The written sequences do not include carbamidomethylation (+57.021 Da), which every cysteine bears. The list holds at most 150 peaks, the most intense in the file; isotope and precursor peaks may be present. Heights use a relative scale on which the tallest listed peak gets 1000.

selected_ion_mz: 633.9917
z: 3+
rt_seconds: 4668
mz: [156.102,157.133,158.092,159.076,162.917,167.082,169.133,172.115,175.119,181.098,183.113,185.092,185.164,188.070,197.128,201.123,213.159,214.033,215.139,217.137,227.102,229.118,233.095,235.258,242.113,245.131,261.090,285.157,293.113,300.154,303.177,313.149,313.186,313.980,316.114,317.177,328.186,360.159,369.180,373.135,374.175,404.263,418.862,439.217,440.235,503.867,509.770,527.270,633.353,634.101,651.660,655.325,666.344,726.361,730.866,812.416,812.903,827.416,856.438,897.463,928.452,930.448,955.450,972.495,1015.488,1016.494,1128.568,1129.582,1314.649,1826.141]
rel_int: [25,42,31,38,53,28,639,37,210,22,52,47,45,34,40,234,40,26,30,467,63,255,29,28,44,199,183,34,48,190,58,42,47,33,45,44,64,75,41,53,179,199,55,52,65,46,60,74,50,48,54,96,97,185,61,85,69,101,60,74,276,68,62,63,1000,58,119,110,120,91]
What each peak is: 175.119: y1, 303.177: y2, 440.235: y3, 527.270: y4, 655.325: y5, 726.361: y6, 827.416: y7, 928.452: y8, 1015.488: y9, 1128.568: y10, 1314.649: y12, 245.131: b2, 374.175: b3, 972.495: b9, 158.092: y1-NH3, 217.137: a2, 183.113: int IS-H2O, 185.164: int VI-CO, 201.123: int IS, 213.159: int VI, 229.118: int EV, 233.095: int ME-CO, 261.090: int ME, 300.154: int IDA, 328.186: int VID, 360.159: int MEV, 1016.494: y9 M+1, 1129.582: y10 M+1
Potential peptides:
1) IMEVIDAISTTAQSHQR: 99%
Modifications: none | Calculated monoisotopic mass: 1898.9520 Da | Precursor error: +0.7 ppm | Share of listed intensity explained: 62% | Backbone bonds with an ion: 13 of 16 | Precursor neutral mass: 1898.953 Da | Order not shown by the fragments: I1-M2, V4-I5, D6-A7

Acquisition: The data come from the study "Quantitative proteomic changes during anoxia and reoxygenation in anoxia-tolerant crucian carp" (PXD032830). Recorded for this sample: organism: Carassius carassius. The proteins underwent trypsin digestion. The spectra were recorded on Q Exactive.